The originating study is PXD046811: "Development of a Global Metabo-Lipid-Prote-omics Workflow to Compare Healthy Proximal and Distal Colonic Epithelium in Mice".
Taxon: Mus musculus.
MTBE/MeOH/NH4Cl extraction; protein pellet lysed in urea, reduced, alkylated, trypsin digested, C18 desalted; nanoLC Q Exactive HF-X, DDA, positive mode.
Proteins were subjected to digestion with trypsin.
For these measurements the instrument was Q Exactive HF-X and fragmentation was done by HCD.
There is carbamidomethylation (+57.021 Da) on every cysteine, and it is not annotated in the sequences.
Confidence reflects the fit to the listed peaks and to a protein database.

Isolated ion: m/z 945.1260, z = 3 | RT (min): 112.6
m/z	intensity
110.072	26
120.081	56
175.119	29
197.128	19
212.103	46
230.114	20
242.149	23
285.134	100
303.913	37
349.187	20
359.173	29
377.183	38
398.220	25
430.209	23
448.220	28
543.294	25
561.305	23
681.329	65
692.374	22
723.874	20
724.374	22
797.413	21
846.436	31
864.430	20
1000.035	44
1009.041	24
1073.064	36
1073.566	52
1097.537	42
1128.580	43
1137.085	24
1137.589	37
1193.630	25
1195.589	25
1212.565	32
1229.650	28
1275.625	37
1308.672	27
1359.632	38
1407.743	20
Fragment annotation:
- y1, 175.119
- y5, 692.374
- y9, 1097.537
- y10, 1212.565
- y11, 1359.632
- b2, 285.134
- b3, 398.220
- b7, 864.430
- b12++, 681.329
- imm. H, 110.072
- imm. F, 120.081
Suggested sequence: FHLDLTHPVEDGIFDSGNFEQFLR (confidence 0.90)
Modifications: none
Theoretical neutral mass: 2832.3507 Da
Precursor error: +1.9 ppm
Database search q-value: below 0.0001
Measured neutral mass: 2832.356 Da
Likely interfering peptide: ASAFALQEQPVVNAVIDDATKEVVYR, 3+, precursor 945.16. Ions: b3 230.114, b4 377.183, b5 448.220, b6 561.305, y10 1195.589, y11 1308.672, y12 1407.743